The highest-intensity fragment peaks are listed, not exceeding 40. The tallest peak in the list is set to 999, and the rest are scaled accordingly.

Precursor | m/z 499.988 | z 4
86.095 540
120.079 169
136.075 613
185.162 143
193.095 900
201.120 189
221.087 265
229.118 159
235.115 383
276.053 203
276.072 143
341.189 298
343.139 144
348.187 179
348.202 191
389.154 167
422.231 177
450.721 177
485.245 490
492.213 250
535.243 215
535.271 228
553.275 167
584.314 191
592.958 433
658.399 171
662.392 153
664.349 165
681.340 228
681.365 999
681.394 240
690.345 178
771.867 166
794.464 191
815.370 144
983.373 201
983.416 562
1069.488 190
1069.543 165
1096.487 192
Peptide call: GYPHLC[+57.0215]SIC[+57.0215]DLPVHSNK
Conf.: almost certain
Mods: carbamidomethylation on C6 and carbamidomethylation on C9; Molecular formula: C86H133N25O26S2; Calculated monoisotopic mass: 1995.9295 Da; Bonds covered: 8 of 16; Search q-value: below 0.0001; Source protein: Matrin-3 (MATR3, P43243); Protein's organism: Homo sapiens; Order not shown by the fragments: G1-Y2, P3-H4, L5-I8, C9-D10, S15-K17
Identified fragments:
86.095 540 [imm L/I]
120.079 169 [unknown]
136.075 613 [imm Y]
185.162 143 [unknown]
193.095 900 [a2]
201.120 189 [unknown]
221.087 265 [unknown]
229.118 159 [int(DL)]
235.115 383 [unknown]
276.053 203 [unknown]
276.072 143 [unknown]
341.189 298 [y6^2+]
343.139 144 [unknown]
348.187 179 [y3]
348.202 191 [int(PHL)]
389.154 167 [unknown]
422.231 177 [unknown]
450.721 177 [unknown]
485.245 490 [y4]
492.213 250 [unknown]
535.243 215 [unknown]
535.271 228 [unknown]
553.275 167 [unknown]
584.314 191 [y5]
592.958 433 [y15^3+]
658.399 171 [unknown]
662.392 153 [unknown]
664.349 165 [y6-NH3]
681.340 228 [unknown]
681.365 999 [y6]
681.394 240 [unknown]
690.345 178 [unknown]
771.867 166 [y13^2+]
794.464 191 [y7]
815.370 144 [unknown]
983.373 201 [unknown]
983.416 562 [unknown]
1069.488 190 [y9]
1069.543 165 [unknown]
1096.487 192 [unknown]

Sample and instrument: Sample source (organism): Homo sapiens. Sample details: strain: 201B7 induced pluripotent stem cell line (passage 32); material: cell lysate tryptic digest. Digestion was done with trypsin. Instrument of acquisition: TripleTOF 5600.